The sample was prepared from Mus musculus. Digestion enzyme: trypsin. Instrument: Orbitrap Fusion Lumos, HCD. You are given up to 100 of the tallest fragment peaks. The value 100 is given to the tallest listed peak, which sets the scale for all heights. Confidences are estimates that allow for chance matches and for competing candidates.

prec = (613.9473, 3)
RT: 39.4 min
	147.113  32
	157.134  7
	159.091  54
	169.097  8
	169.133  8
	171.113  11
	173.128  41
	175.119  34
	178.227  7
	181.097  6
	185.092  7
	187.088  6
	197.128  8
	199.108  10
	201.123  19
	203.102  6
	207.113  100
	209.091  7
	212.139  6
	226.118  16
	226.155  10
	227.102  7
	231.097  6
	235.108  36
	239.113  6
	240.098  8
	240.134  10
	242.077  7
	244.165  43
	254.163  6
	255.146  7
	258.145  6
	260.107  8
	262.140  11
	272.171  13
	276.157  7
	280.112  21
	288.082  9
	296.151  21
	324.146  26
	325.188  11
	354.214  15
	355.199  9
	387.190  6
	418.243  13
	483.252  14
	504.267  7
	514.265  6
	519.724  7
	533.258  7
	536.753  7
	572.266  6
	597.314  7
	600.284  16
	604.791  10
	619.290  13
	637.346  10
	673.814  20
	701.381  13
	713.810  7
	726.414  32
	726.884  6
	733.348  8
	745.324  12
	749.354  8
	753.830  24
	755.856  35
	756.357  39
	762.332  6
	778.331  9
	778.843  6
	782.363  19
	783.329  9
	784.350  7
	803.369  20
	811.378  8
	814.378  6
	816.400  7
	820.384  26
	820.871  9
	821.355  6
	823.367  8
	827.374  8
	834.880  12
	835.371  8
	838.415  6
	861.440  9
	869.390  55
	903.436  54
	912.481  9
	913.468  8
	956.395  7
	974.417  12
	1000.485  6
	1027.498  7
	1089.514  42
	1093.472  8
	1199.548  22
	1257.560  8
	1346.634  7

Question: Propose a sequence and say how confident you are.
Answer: SFVC[Carbamidomethyl]FGDDGEPQKEPK
Reliability: 99%

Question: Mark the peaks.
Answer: y_1 = 147.11 | a_2 = 207.11 | y_2-H2O = 226.16 | b_2 = 235.11 | y_2 = 244.17 | int GDD = 288.08 | int PQK = 354.21 | y_3-H2O = 355.20 | y_9++ = 514.27 | y_11++ = 600.28 | y_12++ = 673.81 | y_6 = 726.41 | y_13-NH3++ = 745.32 | y_13++ = 753.83 | y_14++ = 803.37 | y_7-NH3 = 838.42 | y_8 = 912.48 | y_9 = 1027.50 | y_11 = 1199.55 | y_12 = 1346.63

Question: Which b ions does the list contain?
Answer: b2.